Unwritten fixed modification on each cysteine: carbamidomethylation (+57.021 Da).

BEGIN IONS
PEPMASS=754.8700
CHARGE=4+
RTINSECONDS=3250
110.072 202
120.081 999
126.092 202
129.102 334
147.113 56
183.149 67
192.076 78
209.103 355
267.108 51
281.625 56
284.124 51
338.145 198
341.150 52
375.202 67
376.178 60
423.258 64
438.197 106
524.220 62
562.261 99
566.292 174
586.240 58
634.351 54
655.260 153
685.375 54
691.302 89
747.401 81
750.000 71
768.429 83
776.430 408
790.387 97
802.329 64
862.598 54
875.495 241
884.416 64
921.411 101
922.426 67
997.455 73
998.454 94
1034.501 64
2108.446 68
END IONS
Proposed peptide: KPGPGEPLVFGK(+43.01)TFTDHMLMVEWNDK
Probability: 0.90
Elemental formula: C137H206N34O39S2; Precursor error: -3.8 ppm; Intensity explained: 56%; Backbone bonds with an ion: 9 of 25; Protein: Branched-chain-amino-acid aminotransferase, mitochondrial (BCAT2, O15382); Location: 48-73
Ions assigned: 147.113 = y1+, 376.178 = y3+, 562.261 = y4+, 691.302 = y5+, 921.411 = y7+, 1034.501 = y8+, 566.292 = b6+, 776.430 = b8+, 875.495 = b9+, 129.102 = y1-H2O+, 284.124 = internal PGE, 438.197 = internal PGPGE, 110.072 = immonium H, 120.081 = immonium F

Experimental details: Species sampled: Homo sapiens. Protease used: trypsin. Ion dissociation was performed by HCD.